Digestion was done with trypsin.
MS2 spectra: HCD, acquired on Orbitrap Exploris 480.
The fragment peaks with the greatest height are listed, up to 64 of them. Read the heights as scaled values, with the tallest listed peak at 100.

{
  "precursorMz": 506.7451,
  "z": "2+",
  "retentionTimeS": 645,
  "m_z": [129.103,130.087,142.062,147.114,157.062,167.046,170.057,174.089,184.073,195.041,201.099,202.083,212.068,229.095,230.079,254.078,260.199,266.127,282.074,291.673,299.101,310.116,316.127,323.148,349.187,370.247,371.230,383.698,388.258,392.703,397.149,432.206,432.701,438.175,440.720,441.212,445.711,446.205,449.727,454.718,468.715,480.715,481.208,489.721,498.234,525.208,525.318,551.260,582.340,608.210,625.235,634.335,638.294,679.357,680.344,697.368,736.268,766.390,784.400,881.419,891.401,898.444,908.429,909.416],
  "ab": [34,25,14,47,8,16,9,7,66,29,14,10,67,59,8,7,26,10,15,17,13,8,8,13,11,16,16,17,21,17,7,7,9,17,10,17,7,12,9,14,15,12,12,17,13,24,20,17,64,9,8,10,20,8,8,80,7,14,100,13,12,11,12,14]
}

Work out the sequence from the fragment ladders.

The precursor, m/z 506.7451 with charge state 2+, has neutral mass 1011.476 Da.

With water plus a proton (19.018) as the starting point, the y ladder from the C-terminus reads:
y1 147.114: +128.096 = K
y2 260.199: +113.085 = L/I
y3 388.258: +128.059 = Q
y4 525.318: +137.060 = H
y5 582.340: +57.022 = G
y6 697.368: +115.028 = maybe D
y7 784.400: +87.032 = S
y8 898.444: +114.044 = N
Last y -> MH+ (whole peptide): 114.04 = N

b-ion ladder, read starting at the N-terminus, from a single proton (1.007):
b2 229.095: +228.088 = maybe M + P, or N + N; order not shown
b3 316.127: +87.032 = S
b ion 625.235: +309.108 = a stretch that the mass alone does not identify
From the end of the b ladder to the whole peptide (MH+, less water): 369.24 = a stretch that the mass alone does not identify

What the steps support is NNS{115.028}GHQLK; they leave the rest open. I and L are not distinguished.

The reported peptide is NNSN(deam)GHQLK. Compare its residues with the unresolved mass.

Gap 115.028 -> N(deam) (115.027)
The peptide's calculated mass is 1011.473 Da.

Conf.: 99%
Peak labels: y1-H2O at 129.103, y1-NH3 at 130.087, y1 at 147.114, int. NS-CO at 174.089, int. NS-H2O at 184.073, a2 at 201.099, int. NS at 202.083, b2-NH3 at 212.068, b2 at 229.095, y2 at 260.199, int. HQ at 266.127, y5++ at 291.673, b3-NH3 at 299.101, int. N(deam)GH at 310.116, b3 at 316.127, int. GHQ at 323.148, y6++ at 349.187, y3-H2O at 370.247, y3-NH3 at 371.230, y7-H2O++ at 383.698, y3 at 388.258, y7++ at 392.703, int. SN(deam)GH at 397.149, int. N(deam)GHQ at 438.175, y8-H2O++ at 440.720, y8-NH3++ at 441.212, y8++ at 449.727, precursor-NH3++ at 498.234, y4 at 525.318, y5 at 582.340, b6-NH3 at 608.210, b6 at 625.235, y6-NH3 at 680.344, y6 at 697.368, b7-NH3 at 736.268, y7-H2O at 766.390, y7 at 784.400, y8-NH3 at 881.419, y8 at 898.444